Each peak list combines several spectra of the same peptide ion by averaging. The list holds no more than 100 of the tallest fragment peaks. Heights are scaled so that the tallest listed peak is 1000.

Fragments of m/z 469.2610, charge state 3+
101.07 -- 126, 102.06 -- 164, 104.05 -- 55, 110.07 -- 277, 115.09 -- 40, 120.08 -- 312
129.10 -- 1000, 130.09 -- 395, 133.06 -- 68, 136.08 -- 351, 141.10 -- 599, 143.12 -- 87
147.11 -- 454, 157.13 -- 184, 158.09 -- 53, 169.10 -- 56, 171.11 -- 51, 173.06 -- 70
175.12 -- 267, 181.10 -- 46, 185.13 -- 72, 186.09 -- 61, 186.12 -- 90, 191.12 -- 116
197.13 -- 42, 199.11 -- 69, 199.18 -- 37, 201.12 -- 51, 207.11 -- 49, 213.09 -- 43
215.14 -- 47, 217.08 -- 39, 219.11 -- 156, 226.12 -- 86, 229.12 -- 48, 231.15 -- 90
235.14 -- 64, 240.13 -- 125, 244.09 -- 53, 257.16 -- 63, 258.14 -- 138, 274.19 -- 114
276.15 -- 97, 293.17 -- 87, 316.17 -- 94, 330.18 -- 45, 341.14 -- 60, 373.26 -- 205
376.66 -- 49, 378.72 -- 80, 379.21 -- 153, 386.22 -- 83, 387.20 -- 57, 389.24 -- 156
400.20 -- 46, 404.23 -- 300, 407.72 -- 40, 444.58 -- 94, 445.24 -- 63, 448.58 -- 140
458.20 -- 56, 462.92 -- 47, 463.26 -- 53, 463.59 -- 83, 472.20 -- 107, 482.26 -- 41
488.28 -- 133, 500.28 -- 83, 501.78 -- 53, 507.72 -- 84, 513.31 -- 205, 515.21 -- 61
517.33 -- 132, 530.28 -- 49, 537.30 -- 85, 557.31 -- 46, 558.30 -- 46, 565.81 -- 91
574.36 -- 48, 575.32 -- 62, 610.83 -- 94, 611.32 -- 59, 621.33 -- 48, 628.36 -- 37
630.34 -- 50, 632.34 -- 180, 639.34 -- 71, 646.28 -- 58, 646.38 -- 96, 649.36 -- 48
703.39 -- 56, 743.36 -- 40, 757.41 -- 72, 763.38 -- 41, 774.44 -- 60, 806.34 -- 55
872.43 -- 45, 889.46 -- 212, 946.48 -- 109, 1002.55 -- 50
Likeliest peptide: [+57.0215]-KFAIDQEKLEK (95%)
Mods: carbamidomethylation on the N-terminus
Elemental formula: C63H104N16O20
Cleavages seen: 8 of 10
From protein: Transaldolase B (talB, P0A870)
Protein's organism: Escherichia coli
Peak labels: Imm-Q at 101.07, Imm-E at 102.06, Imm-F at 120.08, y1-H2O at 129.10, y1-NH3 at 130.09, y1 at 147.11, b2-H2O²⁺ at 158.09, b1 at 186.12, y2-H2O at 258.14, y2 at 276.15, b2-NH3 at 316.17, y6-H2O²⁺ at 378.72, y6-NH3²⁺ at 379.21, b3-H2O at 386.22, b3-NH3 at 387.20, y3 at 389.24, b3 at 404.23, prec-H2O³⁺ at 463.26, prec-NH3³⁺ at 463.59, b4-NH3 at 500.28, y8²⁺ at 501.78, y9²⁺ at 537.30, b9-NH3²⁺ at 557.31, b9²⁺ at 565.81, y10²⁺ at 610.83, y10²⁺ isotope at 611.32, b10-H2O²⁺ at 621.33, y5-H2O at 628.36, b10²⁺ at 630.34, b5 at 632.34, y5 at 646.38, prec²⁺ at 703.39, y6-NH3 at 757.41, y6 at 774.44, y8 at 1002.55

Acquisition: Sample origin: Escherichia coli. The peptide ions were fragmented by HCD.